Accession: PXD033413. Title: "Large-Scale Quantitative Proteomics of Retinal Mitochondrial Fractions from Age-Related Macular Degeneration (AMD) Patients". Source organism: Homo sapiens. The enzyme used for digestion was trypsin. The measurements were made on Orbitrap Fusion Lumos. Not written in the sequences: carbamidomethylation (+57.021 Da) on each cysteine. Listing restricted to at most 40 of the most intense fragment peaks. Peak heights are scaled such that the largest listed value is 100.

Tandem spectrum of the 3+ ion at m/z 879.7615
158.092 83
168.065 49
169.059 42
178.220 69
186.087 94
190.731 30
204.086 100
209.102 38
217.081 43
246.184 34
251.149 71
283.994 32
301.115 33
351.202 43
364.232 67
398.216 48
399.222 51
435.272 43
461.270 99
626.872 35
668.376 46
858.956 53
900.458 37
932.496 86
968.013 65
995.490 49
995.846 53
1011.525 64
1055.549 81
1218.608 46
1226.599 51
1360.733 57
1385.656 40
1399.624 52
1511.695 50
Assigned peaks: y2 +VK 246.184; y4 +SQ 461.270; y15++ 858.956; y16++ +F 932.496; y17++ +A 968.013; y18++ +S 1011.525; y22++ 1226.599; b2 +NA 186.087; b3 +D 301.115; b2-NH3 169.059; a2 158.092
Best hit: NADNNSSAFTALSEERDQLLSQVK
Estimated confidence: 0.90
Modifications: none
Theoretical neutral mass: 2636.2678 Da
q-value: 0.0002
Residues whose order the peaks leave open: N1-A2, N4-S6, T10-L20, S21-Q22, V23-K24